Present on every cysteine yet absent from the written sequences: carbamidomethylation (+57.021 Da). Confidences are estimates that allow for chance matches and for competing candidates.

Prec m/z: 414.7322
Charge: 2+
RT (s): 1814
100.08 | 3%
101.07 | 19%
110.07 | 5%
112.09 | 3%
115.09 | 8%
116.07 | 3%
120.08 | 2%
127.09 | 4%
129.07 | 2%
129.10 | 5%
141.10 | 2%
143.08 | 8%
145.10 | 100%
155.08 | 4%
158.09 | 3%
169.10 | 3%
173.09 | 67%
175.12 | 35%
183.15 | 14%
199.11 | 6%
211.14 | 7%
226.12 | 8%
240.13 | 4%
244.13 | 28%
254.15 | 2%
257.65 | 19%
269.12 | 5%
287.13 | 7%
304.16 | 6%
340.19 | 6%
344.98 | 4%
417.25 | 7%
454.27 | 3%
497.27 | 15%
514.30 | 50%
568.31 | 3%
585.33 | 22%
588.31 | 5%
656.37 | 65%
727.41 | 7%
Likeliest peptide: TAAAPIER - 99%
Molecular formula: C35H61N11O12; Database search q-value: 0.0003; Order not fixed by the main ion series: none
Identified fragments: imm. R-17 (112.09); internal AA-28 (115.09); internal AP-28 (141.10); internal AA (143.08); a2 (145.10); b2-18 (155.08); y1-17 (158.09); internal AP (169.10); b2 (173.09); y1 (175.12); internal PI-28 (183.15); internal PI (211.14); b3-18 (226.12); internal AAP (240.13); b3 (244.13); y4^2+ (257.65); y2-17 (287.13); y2 (304.16); internal PIE (340.19); y3 (417.25); y4-17 (497.27); y4 (514.30); y5-17 (568.31); y5 (585.33); y6 (656.37); y7 (727.41)

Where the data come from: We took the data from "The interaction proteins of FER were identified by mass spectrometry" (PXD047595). The sample analysed here came from Arabidopsis thaliana. Protein cleavage by trypsin. Fragmentation by HCD; spectra measured on Q Exactive Plus.